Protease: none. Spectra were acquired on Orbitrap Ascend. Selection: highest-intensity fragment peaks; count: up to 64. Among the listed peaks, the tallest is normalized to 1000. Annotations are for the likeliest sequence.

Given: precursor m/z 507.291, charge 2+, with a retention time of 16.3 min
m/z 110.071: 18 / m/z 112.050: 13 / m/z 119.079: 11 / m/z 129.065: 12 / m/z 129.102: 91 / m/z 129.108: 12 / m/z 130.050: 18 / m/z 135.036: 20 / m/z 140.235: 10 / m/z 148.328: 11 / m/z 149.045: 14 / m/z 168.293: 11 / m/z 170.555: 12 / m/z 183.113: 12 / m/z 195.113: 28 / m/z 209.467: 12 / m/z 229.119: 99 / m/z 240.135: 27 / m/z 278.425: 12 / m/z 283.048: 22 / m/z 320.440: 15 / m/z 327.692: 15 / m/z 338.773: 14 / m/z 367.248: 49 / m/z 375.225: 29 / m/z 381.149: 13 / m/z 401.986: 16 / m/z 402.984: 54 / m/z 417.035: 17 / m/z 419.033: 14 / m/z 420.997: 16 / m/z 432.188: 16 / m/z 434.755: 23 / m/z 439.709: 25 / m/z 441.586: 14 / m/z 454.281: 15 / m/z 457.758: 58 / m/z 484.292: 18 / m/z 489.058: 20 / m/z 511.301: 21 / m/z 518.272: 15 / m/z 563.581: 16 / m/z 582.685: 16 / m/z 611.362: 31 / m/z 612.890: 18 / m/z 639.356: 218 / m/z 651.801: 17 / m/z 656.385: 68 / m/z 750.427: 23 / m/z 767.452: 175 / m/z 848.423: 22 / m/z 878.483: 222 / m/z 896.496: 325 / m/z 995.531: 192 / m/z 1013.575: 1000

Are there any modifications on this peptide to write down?
No.

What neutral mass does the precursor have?
1012.567 Da, which is the difference m/z − 1.00728 multiplied by 2.

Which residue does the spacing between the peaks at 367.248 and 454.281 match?
Observed difference: 87.033. Matching residue: serine (S). Residue mass: 87.032.

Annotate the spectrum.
{"y2-H2O": 229.119, "b3": 367.248, "y3": 375.225, "b4": 454.281, "b5": 511.301, "a6": 611.362, "b6": 639.356, "b7-NH3": 750.427, "b7": 767.452, "b8-H2O": 878.483, "b8": 896.496, "precursor": 1013.575}

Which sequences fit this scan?
- RPISGQKEV (confidence 99%)

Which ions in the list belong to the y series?
y3.

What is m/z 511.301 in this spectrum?
The peak at m/z 511.301 comes from b5, that is, the first 5 residues (RPISG), charge 1+.

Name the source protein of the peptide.
Stromal cell-derived factor 2 (SDF2, Q99470), residues 168 to 176.

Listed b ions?
b3, b4, b5, b6, b7 and b8.